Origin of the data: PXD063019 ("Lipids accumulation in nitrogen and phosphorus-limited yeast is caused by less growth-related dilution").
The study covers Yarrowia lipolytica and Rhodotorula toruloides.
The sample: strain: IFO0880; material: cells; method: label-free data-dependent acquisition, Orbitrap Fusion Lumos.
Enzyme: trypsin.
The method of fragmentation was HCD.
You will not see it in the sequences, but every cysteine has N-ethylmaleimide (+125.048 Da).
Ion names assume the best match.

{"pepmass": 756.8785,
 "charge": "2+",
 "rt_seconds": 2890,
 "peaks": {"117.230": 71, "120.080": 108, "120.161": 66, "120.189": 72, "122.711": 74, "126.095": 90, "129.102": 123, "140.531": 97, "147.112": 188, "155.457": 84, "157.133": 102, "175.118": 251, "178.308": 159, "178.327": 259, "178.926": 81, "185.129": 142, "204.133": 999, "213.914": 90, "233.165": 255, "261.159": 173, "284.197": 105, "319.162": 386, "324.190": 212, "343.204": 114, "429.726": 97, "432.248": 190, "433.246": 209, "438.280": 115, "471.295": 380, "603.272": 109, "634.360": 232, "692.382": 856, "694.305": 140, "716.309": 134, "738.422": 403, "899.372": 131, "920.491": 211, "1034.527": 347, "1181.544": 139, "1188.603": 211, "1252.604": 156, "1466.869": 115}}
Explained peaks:
147.112  y1
471.295  y4
634.360  y5
920.491  y8
1034.527  y9
1181.544  y10
1252.604  y11
261.159  b2
129.102  y1-H2O
1188.603  y11-CH4SO
233.165  a2
120.080  Imm-F
Best match: FLAM[Oxidation]NGTQYPNIK
Chance of being right: 99%
Other candidates: -
Modified residues: oxidation on M4 | Molecular formula: C68H105N17O20S | Mass error: -1.2 ppm | Intensity explained: 30% | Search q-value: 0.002 | Precursor neutral mass: 1511.742 Da | Residues whose order the peaks leave open: F1-L2, G6-Q8, P10-I12